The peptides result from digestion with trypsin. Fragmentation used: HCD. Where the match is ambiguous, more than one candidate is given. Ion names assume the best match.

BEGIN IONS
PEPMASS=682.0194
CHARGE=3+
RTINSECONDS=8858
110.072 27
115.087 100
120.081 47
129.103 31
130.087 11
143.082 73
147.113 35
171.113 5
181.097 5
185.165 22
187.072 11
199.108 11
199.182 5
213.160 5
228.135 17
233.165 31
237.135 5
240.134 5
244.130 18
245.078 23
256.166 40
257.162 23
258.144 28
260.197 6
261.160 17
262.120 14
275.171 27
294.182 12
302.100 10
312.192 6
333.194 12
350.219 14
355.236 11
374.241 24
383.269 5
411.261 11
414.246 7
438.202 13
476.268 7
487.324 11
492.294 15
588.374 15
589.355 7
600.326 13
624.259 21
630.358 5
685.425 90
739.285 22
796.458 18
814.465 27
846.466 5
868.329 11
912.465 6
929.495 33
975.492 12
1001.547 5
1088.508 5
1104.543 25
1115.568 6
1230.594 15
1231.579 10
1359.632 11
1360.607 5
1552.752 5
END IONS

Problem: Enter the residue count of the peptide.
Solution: Peptide length = 18 residues.

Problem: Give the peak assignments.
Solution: 147.11 y(1) +K | 275.17 y(2) +Q | 374.24 y(3) +V | 487.32 y(4) +L | 588.37 y(5) +T | 685.43 y(6) +P | 1552.75 y(14) | 143.08 b(1) +[Carbamyl]-V | 256.17 b(2) +L | 355.24 b(3) +V | 492.29 b(4) +H | 589.36 b(5) +P | 814.47 b(7) +PQ | 929.50 b(8) +D | 1230.59 b(11) +GED | 1359.63 b(12) +E | 129.10 y(1)-H2O | 130.09 y(1)-NH3 | 257.16 y(2)-H2O | 258.14 y(2)-NH3 | 796.46 b(7)-H2O | 912.47 b(8)-NH3 | 115.09 a(1) | 171.11 int(PT-CO) | 181.10 int(PT-H2O) | 185.17 int(LV-CO) | 187.07 int(GE) | 199.11 int(PT) | 213.16 int(LV) | 228.14 int(VQ) | 237.14 int(VH) | 245.08 int(ED) | 294.18 int(PTL-H2O) | 302.10 int(DGE) | 312.19 int(PTL) | 350.22 int(LVH) | 411.26 int(PTLV) | 438.20 int(PPQD) | 624.26 int(PPQDGE) | 110.07 immonium H

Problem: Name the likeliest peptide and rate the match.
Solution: [Carbamyl]-VLVHPPQDGEDEPTLVQK (high)

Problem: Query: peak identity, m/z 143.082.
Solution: The ion b(1) accounts for m/z 143.082: the first residue (V), charge 1+.

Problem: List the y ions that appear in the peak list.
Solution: y1, y2, y3, y4, y5, y6 and y14.

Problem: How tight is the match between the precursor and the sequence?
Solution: Referenced to the computed m/z of 682.0164, the error is +4.4 ppm.

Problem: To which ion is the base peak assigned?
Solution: Peak at m/z 115.087, assigned a(1): the first residue (V), charge 1+, minus CO.